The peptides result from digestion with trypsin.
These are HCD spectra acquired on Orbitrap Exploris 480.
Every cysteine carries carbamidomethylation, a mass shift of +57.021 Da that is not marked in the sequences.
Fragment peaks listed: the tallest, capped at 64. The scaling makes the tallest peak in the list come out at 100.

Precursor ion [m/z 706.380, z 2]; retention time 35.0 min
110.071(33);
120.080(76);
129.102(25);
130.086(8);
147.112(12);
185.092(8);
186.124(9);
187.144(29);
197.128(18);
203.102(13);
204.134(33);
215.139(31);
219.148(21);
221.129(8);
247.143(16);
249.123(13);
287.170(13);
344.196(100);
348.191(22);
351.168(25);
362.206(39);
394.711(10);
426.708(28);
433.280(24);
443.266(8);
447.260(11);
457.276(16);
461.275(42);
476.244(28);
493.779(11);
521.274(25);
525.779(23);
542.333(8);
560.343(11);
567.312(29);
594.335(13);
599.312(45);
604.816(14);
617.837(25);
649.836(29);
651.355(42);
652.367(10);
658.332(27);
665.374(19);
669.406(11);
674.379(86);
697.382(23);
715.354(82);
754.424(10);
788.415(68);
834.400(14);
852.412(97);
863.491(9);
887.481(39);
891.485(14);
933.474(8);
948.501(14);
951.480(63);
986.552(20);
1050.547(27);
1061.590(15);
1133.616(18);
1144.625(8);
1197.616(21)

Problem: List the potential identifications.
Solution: LTFVVHGHGLM(ox)GK
Conf.: secure

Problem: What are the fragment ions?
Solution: 147.11 y1; 204.13 y2; 351.17 y3; 521.27 y5; 658.33 y6; 715.35 y7; 852.41 y8; 426.71 y8²⁺; 951.48 y9; 476.24 y9²⁺; 1050.55 y10; 525.78 y10²⁺; 1197.62 y11; 599.31 y11²⁺; 649.84 y12²⁺; 215.14 b2; 362.21 b3; 461.28 b4; 560.34 b5; 754.42 b7; 891.49 b8; 948.50 b9; 1061.59 b10; 604.82 b11²⁺; 129.10 y1-H2O; 130.09 y1-NH3; 186.12 y2-H2O; 287.17 y3-CH4SO; 457.28 y5-CH4SO; 594.34 y6-CH4SO; 651.36 y7-CH4SO; 788.42 y8-CH4SO; 394.71 y8-CH4SO²⁺; 887.48 y9-CH4SO; 986.55 y10-CH4SO; 493.78 y10-CH4SO²⁺; 1133.62 y11-CH4SO; 567.31 y11-CH4SO²⁺; 617.84 y12-CH4SO²⁺; 197.13 b2-H2O; 344.20 b3-H2O; 443.27 b4-H2O; 542.33 b5-H2O; 1144.63 b11-CH4SO; 187.14 a2; 433.28 a4; 863.49 a8; 674.38 prec-CH4SO²⁺; 219.15 int FV-CO; 221.13 int TF-CO; 247.14 int FV; 249.12 int TF; 348.19 int TFV; 447.26 int TFVV; 110.07 immonium H; 120.08 immonium F

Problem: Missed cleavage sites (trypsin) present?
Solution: No missed cleavages.

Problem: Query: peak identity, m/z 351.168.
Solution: m/z: 351.168 | Ion: y3 | Description: the last 3 residues (MGK), charge 1+

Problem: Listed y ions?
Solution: y1, y2, y3, y5, y6, y7, y8, y9, y10, y11 and y12.

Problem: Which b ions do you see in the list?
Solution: b2, b3, b4, b5, b7, b8, b9, b10 and b11.